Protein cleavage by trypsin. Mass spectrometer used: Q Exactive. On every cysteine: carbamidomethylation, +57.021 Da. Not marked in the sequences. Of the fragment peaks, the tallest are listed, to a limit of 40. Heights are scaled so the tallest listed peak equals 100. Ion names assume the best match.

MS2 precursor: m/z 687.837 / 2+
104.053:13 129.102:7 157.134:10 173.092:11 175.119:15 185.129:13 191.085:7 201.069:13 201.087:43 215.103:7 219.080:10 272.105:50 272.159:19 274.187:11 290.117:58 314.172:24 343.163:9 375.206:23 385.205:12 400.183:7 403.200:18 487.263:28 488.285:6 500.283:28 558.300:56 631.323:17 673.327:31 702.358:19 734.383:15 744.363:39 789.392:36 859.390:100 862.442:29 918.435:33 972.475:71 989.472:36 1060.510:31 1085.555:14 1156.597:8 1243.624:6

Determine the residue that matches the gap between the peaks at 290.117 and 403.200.
Observed 113.083, residue mass 113.084, matched to leucine or isoleucine (L/I).

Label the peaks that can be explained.
y1	175.12
y5	487.26
y6	558.30
y7	673.33
y8	744.36
y9	859.39
y10	972.48
y11	1085.56
y12	1156.60
y13	1243.62
b2	219.08
b3	290.12
b4	403.20
b2-H2O	201.07
b3-H2O	272.11
a2	191.09
a4	375.21
int(AL-CO)	157.13
int(AL)	185.13
int(SAL)	272.16
imm M	104.05

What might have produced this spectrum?
* MSALLDADAPSGAR (0.99)

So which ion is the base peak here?
The m/z 859.390 peak is y9, meaning the last 9 residues (DADAPSGAR), charge 1+.

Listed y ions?
y1, y5, y6, y7, y8, y9, y10, y11, y12 and y13.

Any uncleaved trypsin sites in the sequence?
No.